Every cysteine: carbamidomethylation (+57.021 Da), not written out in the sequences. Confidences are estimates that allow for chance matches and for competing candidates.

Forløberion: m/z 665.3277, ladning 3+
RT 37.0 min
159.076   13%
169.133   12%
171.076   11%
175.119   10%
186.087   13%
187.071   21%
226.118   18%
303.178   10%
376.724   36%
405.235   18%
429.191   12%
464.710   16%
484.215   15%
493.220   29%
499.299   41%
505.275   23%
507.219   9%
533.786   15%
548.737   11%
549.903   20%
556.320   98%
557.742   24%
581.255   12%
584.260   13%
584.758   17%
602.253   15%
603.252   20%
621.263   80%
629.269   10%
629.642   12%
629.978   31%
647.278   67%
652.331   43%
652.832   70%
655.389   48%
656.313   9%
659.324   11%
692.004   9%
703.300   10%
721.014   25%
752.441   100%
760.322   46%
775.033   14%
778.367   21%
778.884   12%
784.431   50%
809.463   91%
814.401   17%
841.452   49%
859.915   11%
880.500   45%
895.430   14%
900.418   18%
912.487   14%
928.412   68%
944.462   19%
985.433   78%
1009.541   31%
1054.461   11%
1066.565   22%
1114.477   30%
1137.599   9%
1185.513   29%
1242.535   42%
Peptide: not identified

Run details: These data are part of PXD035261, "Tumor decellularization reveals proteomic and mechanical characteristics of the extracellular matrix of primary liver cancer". Source species: Homo sapiens. Proteins were cut into peptides with trypsin. The spectra come from Orbitrap Fusion Lumos, and fragmentation was by HCD.